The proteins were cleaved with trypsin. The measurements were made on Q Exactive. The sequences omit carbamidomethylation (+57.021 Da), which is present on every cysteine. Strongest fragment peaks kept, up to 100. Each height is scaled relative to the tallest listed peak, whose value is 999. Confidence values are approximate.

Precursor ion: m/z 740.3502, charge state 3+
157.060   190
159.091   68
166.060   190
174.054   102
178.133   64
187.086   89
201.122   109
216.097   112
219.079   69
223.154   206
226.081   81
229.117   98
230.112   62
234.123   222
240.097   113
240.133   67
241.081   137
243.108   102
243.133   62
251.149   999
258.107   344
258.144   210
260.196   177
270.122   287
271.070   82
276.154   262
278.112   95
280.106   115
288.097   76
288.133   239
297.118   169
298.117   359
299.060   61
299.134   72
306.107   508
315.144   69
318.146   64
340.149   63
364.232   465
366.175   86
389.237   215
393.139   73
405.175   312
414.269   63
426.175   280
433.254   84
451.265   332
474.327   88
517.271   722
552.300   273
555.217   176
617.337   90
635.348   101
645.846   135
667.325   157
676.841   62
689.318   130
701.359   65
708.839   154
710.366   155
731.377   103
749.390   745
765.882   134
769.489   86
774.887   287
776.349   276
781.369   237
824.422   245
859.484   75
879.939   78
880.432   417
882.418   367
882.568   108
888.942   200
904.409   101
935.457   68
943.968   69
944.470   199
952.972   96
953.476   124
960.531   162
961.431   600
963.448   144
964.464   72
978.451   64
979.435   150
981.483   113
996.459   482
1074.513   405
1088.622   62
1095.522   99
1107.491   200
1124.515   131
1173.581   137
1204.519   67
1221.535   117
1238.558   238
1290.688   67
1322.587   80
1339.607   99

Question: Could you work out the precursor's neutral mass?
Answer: 2218.029 Da, i.e. (m/z − 1.00728) × 3.

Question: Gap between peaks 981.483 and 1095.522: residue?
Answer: The gap comes to 114.039. The residue that fits is asparagine (N), residue mass 114.043.

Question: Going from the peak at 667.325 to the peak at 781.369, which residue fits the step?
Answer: The spacing of 114.044 matches asparagine (N), whose residue mass is 114.043.

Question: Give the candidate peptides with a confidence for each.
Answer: LHISPSNMTNQNTNDYLEK 99%

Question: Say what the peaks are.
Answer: int. IS 201.122, int. TN 216.097, a2 223.154, int. NQ 243.108, int. LE 243.133, b2 251.149, y2-H2O 258.144, y2 276.154, int. PSN 299.134, b3 364.232, y3 389.237, int. NDY 393.139, b4-H2O 433.254, b4 451.265, y4 552.300, b6-H2O 617.337, b6 635.348, y5 667.325, b7-H2O 731.377, b7 749.390, y6 781.369, b8 880.432, y7 882.418, b17-H2O++ 963.448, y8-H2O 978.451, y8-NH3 979.435, b9 981.483, y8 996.459, b10 1095.522, y9-NH3 1107.491, y9 1124.515, y10-NH3 1221.535, y10 1238.558, y11-NH3 1322.587, y11 1339.607

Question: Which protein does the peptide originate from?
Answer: Histone deacetylase 1 (HDAC1, A0A671WHX6), residues 344 to 362.